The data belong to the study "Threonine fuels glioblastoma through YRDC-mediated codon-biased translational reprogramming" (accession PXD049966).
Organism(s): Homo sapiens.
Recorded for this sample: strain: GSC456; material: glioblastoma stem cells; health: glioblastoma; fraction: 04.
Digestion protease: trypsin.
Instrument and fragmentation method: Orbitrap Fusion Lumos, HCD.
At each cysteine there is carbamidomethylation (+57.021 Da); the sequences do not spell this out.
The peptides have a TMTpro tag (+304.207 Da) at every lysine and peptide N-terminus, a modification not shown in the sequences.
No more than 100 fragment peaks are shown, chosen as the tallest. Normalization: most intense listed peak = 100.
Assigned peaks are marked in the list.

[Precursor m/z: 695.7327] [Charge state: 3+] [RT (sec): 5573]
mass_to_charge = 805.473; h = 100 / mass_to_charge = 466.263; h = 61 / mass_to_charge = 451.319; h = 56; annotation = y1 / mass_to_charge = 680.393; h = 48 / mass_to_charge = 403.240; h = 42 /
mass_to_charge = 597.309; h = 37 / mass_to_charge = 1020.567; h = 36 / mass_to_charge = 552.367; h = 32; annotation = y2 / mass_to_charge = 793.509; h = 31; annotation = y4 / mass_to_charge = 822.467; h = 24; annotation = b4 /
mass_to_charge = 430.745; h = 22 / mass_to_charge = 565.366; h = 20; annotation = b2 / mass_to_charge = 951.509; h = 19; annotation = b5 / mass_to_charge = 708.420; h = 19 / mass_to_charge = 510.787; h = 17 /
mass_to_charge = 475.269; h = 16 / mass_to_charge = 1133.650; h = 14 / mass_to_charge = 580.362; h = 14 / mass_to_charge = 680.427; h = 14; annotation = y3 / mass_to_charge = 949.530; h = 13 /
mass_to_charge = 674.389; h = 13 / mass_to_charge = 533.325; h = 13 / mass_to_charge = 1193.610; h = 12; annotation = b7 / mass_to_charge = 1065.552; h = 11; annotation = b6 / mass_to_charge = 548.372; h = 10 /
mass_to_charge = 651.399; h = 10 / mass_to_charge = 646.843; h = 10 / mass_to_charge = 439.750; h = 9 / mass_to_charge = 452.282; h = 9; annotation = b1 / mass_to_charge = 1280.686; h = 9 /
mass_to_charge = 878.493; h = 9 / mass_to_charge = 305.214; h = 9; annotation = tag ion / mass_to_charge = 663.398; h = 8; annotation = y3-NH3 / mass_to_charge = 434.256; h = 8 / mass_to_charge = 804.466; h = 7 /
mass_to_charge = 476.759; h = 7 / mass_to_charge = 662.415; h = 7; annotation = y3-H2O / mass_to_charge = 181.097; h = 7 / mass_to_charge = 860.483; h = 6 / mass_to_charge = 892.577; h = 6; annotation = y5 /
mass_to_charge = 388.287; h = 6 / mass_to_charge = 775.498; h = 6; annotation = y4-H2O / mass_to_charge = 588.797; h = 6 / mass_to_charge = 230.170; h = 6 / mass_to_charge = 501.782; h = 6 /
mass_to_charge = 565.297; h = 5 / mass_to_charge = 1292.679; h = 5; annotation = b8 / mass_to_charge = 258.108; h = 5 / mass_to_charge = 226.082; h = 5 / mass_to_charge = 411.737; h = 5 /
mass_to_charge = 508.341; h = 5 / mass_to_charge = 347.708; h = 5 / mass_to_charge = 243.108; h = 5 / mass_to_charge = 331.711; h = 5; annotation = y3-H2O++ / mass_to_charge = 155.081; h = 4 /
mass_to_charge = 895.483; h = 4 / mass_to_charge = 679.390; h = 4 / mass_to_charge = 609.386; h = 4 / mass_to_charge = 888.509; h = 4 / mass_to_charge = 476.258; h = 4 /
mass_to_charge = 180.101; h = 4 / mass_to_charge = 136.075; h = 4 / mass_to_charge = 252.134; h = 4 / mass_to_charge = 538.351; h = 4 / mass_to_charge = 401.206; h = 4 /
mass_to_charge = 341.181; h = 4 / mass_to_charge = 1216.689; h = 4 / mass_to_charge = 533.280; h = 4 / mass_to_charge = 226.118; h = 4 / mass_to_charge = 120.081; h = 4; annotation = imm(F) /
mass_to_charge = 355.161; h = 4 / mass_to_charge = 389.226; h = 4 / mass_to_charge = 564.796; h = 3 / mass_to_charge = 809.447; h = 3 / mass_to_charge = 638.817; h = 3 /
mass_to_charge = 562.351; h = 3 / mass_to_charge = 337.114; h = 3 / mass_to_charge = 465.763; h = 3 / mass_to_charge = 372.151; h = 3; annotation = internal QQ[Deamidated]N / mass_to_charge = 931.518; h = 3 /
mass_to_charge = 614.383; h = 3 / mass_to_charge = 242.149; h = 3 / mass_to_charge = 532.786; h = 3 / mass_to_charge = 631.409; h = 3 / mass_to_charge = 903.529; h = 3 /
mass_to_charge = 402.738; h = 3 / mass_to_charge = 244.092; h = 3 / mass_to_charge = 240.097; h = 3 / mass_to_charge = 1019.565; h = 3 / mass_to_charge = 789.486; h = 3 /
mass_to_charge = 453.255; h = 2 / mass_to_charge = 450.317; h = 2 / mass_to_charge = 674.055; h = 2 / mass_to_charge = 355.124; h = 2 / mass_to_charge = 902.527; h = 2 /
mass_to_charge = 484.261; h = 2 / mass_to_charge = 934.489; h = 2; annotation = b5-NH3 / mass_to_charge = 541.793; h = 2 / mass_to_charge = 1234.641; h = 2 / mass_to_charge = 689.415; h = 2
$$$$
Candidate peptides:
1. FLEQQ[Deamidated]NQVLQTK | 99%
PTMs: deamidation on Q5
Elemental formula: C81[13C]14H155N19[15N]4O28
Mass error: -0.0 ppm
Bonds covered: 10 of 11
Order taken from the database: E3-Q4